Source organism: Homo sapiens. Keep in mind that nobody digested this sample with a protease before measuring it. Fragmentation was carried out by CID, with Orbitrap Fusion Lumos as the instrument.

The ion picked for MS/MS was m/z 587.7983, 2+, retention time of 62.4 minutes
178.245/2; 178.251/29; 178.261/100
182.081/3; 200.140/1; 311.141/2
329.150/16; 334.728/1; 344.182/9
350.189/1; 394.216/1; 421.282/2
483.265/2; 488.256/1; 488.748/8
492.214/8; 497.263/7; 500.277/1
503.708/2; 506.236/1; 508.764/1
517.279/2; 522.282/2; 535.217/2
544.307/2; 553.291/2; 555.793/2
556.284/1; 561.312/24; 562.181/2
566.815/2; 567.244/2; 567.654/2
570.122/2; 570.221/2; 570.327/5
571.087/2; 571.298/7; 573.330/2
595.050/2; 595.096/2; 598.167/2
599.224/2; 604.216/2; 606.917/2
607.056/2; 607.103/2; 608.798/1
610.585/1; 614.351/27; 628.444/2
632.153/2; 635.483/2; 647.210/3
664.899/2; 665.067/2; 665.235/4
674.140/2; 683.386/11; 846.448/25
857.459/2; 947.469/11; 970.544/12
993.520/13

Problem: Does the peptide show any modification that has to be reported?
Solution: No, none to report.

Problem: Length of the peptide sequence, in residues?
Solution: Residue count: 9.

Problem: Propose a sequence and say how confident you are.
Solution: NLGRELYFY
Posterior probability: 99%
Could also be: none

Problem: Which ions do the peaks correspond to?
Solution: 182.081 y_1 | 200.140 a_2 | 311.141 y_2-H2O | 329.150 y_2 | 488.256 b_8-H2O²⁺ | 488.748 b_8-NH3²⁺ | 492.214 y_3 | 497.263 b_8²⁺ | 683.386 b_6 | 846.448 b_7 | 947.469 y_7 | 993.520 b_8

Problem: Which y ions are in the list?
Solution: y1, y2, y3 and y7.

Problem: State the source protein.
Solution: Dystrophia myotonica WD repeat-containing protein (DMWD, Q09019), residues 129 to 137.

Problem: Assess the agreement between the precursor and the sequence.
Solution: The calculated m/z equals 587.7982; accordingly, the error equals +0.2 ppm.

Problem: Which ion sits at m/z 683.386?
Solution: Peak m/z 683.386 -> b_6: the first 6 residues (NLGREL), charge 1+.